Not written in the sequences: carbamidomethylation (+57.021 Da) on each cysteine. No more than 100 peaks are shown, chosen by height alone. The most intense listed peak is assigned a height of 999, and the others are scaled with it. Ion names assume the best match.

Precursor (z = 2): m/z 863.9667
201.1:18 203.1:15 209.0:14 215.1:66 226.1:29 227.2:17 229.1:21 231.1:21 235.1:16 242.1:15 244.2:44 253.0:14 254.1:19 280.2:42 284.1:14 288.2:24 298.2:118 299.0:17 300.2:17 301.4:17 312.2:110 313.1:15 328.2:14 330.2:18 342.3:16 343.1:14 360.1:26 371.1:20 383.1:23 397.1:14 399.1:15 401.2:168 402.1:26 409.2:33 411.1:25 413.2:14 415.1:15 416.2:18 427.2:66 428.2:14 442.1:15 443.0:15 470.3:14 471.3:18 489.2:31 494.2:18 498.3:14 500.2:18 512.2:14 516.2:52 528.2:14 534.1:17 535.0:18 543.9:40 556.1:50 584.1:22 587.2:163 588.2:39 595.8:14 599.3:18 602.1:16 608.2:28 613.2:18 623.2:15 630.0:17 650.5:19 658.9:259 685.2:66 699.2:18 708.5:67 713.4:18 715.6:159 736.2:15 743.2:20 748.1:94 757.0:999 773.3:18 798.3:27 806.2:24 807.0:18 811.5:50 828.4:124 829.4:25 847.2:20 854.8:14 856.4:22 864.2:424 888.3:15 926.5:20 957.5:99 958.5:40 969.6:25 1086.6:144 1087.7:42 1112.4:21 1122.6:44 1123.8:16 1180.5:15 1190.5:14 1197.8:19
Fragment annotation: 288.2: y2; 401.2: y3; 516.2: y4; 587.2: y5; 715.6: y6; 828.4: y7; 957.5: y8; 1086.6: y9; 543.9: y9++; 608.2: y10++; 658.9: y11++; 708.5: y12++; 757.0: y13++; 215.1: b2; 312.2: b3; 411.1: b4; 811.5: y7-NH3; 748.1: y13-H2O++; 1122.6: b10-H2O; 1112.4: a10; 402.1: y3 13C; 588.2: y5 13C; 829.4: y7 13C; 958.5: y8 13C; 1087.7: y9 13C; 1123.8: b10-H2O 13C
Suggested sequence: DVPVTEEELKADLLR
Certainty: very strong, 99%
PTMs: none
Molecular formula: C75H127N19O27
Monoisotopic mass: 1725.9149 Da
Matched intensity: 59%
Organism: Bacillus subtilis
Measured neutral mass: 1725.919 Da
Order not shown by the fragments: D1-V2, L14-R15

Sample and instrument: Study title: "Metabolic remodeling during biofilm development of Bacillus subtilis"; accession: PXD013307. The sample comes from Bacillus subtilis subsp. subtilis NCIB 3610 = ATCC 6051 = DSM 10. Sample details: strain: NCIB 3610; material: pellicle biofilm cells; time: 28 h. For digestion, trypsin was used. Fragmentation mode: HCD. Expect fragment mass errors of up to 0.5 m/z.